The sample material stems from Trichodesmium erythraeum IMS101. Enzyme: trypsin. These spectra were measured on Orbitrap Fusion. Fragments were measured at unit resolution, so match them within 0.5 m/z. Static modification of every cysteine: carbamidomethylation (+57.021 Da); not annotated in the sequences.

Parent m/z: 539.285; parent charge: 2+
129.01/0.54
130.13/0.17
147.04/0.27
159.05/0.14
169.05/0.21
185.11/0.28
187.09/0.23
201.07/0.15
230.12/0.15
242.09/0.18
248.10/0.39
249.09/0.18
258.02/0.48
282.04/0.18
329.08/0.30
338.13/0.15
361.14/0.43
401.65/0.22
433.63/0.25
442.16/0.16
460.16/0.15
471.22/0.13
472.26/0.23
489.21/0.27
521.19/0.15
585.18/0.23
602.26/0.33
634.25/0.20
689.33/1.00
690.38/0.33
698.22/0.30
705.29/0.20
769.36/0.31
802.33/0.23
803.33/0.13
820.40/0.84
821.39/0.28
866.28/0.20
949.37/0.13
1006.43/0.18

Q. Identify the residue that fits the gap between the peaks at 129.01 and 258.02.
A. The spacing comes out at 129.01. That corresponds to glutamate (E), residue mass 129.04.

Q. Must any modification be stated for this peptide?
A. No reportable modification.

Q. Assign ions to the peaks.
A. 129.01: b2+; 147.04: y1+; 230.12: a3+ or y2-H2O+; 248.10: y2+; 258.02: b3+; 361.14: y3+; 471.22: y4-H2O+; 472.26: y4-NH3+; 489.21: y4+; 602.26: y5+; 689.33: y6+; 690.38: y6+ M+1; 802.33: y7-H2O+ or a8+; 820.40: y7+; 821.39: y7+ M+1; 949.37: y8+; 1006.43: y9+

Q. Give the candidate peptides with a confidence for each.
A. AGEMSLQITK
Chance of being right: 0.99